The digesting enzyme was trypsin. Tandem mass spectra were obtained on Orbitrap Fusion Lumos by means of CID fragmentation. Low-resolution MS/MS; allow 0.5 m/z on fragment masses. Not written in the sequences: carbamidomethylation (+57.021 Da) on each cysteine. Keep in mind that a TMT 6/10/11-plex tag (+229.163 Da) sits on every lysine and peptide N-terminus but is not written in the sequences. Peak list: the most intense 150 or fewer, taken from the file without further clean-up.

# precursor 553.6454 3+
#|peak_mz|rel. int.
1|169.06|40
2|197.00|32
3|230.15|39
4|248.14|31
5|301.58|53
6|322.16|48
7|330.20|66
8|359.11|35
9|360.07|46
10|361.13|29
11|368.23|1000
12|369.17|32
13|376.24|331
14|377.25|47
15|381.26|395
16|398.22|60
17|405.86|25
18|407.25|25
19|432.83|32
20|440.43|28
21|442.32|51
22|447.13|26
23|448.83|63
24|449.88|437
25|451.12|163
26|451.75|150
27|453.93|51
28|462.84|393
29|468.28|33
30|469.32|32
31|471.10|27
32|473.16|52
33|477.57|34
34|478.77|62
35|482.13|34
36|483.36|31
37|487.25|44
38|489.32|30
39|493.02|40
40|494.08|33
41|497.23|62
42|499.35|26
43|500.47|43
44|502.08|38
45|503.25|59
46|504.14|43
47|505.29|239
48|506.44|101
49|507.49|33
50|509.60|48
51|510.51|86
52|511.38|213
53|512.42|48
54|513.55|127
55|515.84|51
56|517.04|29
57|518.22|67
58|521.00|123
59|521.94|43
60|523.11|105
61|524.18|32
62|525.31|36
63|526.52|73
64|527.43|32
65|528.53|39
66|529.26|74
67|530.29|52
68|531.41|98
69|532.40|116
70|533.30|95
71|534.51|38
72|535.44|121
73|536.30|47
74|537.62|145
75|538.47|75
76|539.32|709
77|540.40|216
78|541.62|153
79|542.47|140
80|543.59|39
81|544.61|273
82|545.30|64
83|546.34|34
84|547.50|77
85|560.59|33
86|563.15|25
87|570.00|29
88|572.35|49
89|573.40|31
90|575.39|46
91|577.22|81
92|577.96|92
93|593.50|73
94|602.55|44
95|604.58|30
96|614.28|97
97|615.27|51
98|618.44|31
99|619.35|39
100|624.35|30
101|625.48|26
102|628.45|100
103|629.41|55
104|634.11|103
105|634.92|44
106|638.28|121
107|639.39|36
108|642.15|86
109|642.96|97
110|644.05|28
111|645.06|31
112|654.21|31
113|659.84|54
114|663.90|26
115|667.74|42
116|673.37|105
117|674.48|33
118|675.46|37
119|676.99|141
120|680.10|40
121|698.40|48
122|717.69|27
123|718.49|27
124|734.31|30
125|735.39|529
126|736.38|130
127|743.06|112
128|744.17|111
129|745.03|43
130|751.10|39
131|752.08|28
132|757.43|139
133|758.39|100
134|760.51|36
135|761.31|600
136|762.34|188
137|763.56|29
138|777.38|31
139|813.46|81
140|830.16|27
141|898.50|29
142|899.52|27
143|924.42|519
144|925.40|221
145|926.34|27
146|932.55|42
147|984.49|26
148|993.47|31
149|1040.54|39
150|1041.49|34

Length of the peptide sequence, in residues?
10 residues.

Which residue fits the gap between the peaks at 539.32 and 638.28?
A gap of 98.96 fits valine (V), residue mass 99.07.

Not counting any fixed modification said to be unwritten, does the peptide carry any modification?
Yes. Modification entry: oxidation on M5.

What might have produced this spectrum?
AEALM[+15.9949]YPVYK
Estimated confidence: near certain, 99%
Next best: none

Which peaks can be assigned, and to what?
  368.23 y4 2+
  376.24 y1
  377.25 y1 M+1
  381.26 b5 2+
  449.88 y5 2+
  462.84 b6 2+
  511.38 b7 2+
  523.11 y6 2+
  539.32 y2
  540.40 y2 M+1
  614.28 b4
  638.28 y3
  639.39 y3 M+1
  642.15 b9 2+
  735.39 y4
  736.38 y4 M+1
  761.31 b5
  762.34 b5 M+1
  898.50 y5
  924.42 b6
  925.40 b6 M+1

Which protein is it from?
Stromelysin-1 (Mmp3, P28862), residues 232 to 241.

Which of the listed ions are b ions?
b4, b5, b6, b7 and b9.

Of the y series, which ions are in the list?
y1, y2, y3, y4, y5 and y6.

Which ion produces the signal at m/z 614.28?
Ion b4 is the peak at m/z 614.28: the first 4 residues (AEAL), charge 1+.